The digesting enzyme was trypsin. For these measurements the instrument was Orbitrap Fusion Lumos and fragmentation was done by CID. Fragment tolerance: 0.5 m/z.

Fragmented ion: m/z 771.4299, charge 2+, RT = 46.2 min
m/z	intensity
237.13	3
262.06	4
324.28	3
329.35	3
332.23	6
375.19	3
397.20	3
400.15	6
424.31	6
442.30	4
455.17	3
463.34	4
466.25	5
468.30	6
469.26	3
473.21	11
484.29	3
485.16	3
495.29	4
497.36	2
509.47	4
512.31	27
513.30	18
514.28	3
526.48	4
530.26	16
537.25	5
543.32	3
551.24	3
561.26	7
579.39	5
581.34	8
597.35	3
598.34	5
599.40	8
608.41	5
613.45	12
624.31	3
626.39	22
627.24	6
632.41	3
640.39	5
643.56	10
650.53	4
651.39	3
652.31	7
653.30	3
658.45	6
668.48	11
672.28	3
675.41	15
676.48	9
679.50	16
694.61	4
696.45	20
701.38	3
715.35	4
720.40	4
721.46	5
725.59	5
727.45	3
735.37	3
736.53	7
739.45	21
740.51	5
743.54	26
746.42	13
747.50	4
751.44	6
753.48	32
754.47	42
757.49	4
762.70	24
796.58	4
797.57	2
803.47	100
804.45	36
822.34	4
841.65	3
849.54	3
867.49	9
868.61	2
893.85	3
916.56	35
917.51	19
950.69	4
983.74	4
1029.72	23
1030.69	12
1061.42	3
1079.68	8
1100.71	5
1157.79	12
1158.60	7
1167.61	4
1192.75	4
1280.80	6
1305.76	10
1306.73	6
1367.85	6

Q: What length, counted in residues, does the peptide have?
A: A total of 15 residues.

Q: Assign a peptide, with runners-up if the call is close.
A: IAAEGALLGAYHISR - very strong, 99%

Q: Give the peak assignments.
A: 375.19 is y3, 512.31 is y4, 675.41 is y5, 746.42 is y6, 803.47 is y7, 916.56 is y8, 1029.72 is y9, 1100.71 is y10, 1157.79 is y11, 579.39 is y11++, 679.50 is y13++, 442.30 is b5, 513.30 is b6, 626.39 is b7, 739.45 is b8, 796.58 is b9, 867.49 is b10, 1167.61 is b12, 1280.80 is b13, 1367.85 is b14, 658.45 is y5-NH3, 424.31 is b5-H2O, 608.41 is b7-H2O, 721.46 is b8-H2O, 849.54 is b10-H2O, 762.70 is precursor-H2O++, 514.28 is b6 isotope, 627.24 is b7 isotope, 740.51 is b8 isotope, 747.50 is y6 isotope, 797.57 is b9 isotope, 804.45 is y7 isotope, 868.61 is b10 isotope, 917.51 is y8 isotope, 1158.60 is y11 isotope